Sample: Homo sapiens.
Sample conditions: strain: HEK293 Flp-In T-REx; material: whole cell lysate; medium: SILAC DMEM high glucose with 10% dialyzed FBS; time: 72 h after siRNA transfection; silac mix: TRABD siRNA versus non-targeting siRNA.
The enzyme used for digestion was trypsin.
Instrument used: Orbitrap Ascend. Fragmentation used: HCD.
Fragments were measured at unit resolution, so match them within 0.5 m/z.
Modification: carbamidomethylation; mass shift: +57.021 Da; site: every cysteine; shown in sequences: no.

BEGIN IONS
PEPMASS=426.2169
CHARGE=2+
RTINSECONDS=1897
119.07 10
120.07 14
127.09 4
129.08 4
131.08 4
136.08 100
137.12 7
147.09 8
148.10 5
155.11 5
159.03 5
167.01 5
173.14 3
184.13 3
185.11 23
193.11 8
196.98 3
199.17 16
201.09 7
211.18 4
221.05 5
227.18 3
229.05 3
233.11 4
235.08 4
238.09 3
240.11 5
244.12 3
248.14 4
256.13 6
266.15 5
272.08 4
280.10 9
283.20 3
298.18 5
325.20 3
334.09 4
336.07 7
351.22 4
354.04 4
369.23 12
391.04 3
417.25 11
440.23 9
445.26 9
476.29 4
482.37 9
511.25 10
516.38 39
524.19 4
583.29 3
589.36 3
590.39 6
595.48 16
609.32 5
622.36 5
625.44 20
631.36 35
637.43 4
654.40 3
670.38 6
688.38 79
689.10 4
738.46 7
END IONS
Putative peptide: YGDAFIR(+10)
How sure: almost certain
Other contenders: none
Formula: C33[13C]6H56N6[15N]4O11; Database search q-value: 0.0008; Protein: U6 snRNA-associated Sm-like protein LSm6 (LSM6, P62312); Taxon: Homo sapiens; Residues whose order the peaks leave open: none
Assigned peaks:
ion	m/z
y1	185.11
y2	298.18
y3	445.26
y4	516.38
y5	631.36
y6	688.38
b2	221.05
b3	336.07
y6-H2O	670.38
a2	193.11
parent-H2O²⁺	417.25
F immonium	120.07